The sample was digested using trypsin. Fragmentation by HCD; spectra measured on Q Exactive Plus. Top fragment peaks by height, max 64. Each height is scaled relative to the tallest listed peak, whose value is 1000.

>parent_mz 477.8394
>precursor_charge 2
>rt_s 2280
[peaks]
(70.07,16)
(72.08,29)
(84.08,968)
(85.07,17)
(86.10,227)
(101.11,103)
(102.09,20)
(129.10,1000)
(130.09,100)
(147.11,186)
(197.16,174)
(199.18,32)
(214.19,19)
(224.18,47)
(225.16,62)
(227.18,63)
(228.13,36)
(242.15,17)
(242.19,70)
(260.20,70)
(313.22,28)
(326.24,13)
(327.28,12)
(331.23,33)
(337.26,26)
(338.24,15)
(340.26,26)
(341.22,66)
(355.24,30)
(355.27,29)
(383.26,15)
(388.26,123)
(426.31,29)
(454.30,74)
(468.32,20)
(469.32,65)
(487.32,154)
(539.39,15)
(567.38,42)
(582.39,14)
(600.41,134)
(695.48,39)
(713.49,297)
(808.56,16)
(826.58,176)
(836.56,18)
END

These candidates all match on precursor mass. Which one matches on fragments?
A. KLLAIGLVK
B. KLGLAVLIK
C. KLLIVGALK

Choice C (KLLIVGALK). Number of matched b and y ions: 9 for A, 8 for B and 12 for C.

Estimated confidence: near certain
Interpreted peaks: [(129.10, "y(1)-H2O"), (84.08, "immonium K-NH3"), (713.49, "y(7)"), (86.10, "immonium L/I"), (147.11, "y(1)"), (826.58, "y(8)"), (487.32, "y(5)"), (600.41, "y(6)"), (388.26, "y(4)"), (101.11, "a(1)"), (130.09, "y(1)-NH3"), (242.19, "b(2)"), (260.20, "y(2)"), (341.22, "int(IVGA)"), (469.32, "parent-NH3^2"), (227.18, "int(LL)"), (225.16, "b(2)-NH3"), (224.18, "b(2)-H2O"), (695.48, "b(7)"), (228.13, "int(VGA)"), (331.23, "y(3)"), (199.18, "int(LL-CO)"), (355.27, "b(3)"), (72.08, "immonium V"), (313.22, "y(3)-H2O"), (340.26, "int(LLI)"), (337.26, "b(3)-H2O"), (214.19, "a(2)"), (242.15, "int(GAL)"), (808.56, "b(8)"), (338.24, "b(3)-NH3"), (383.26, "int(LIVG)"), (326.24, "int(LIV)"), (327.28, "a(3)")]